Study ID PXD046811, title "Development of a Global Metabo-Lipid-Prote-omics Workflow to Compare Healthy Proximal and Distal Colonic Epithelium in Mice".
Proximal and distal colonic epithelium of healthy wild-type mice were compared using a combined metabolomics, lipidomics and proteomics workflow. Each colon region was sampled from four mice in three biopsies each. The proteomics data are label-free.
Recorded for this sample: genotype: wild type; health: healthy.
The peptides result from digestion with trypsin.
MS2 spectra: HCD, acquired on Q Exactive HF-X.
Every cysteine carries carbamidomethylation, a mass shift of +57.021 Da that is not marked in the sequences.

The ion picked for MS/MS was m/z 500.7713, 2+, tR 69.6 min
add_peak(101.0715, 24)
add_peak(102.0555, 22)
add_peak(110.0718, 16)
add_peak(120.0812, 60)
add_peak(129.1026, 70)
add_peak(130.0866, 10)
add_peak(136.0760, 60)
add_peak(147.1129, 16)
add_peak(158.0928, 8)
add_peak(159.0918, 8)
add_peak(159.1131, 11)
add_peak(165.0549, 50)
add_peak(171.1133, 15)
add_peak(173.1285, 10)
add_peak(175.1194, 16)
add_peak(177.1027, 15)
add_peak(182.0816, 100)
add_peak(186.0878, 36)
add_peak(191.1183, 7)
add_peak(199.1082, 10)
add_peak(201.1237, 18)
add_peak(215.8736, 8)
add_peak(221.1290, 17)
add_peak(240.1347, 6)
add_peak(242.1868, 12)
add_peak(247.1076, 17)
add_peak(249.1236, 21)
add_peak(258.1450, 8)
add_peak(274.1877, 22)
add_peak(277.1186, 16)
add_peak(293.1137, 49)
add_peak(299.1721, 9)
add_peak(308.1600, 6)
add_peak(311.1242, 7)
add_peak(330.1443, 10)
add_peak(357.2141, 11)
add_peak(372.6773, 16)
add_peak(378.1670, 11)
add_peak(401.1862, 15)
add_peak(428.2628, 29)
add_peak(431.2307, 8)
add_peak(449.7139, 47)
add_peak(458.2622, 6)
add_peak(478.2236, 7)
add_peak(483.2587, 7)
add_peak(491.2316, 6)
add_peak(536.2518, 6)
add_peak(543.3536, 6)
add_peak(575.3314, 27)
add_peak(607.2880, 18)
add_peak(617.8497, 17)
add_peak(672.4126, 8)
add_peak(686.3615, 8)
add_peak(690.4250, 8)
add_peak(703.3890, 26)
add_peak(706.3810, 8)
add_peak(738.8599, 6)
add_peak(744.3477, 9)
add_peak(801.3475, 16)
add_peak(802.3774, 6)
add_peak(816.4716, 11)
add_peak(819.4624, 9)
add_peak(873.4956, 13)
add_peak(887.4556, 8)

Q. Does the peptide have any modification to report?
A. Nope.

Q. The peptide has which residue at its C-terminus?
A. Tyrosine, i.e. Y.

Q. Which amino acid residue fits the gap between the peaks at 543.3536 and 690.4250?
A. The step is 147.0714; phenylalanine (F) has residue mass 147.0684 and matches it.

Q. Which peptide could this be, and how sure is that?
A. IKTVTFEY (99%)

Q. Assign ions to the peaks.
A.
- y(1), 182.0816
- y(2), 311.1242
- y(7), 887.4556
- b(2), 242.1868
- b(5), 543.3536
- b(6), 690.4250
- b(7), 819.4624
- y(2)-H2O, 293.1137
- b(6)-H2O, 672.4126
- int(TFE), 378.1670
- E immonium, 102.0555
- F immonium, 120.0812
- Y immonium, 136.0760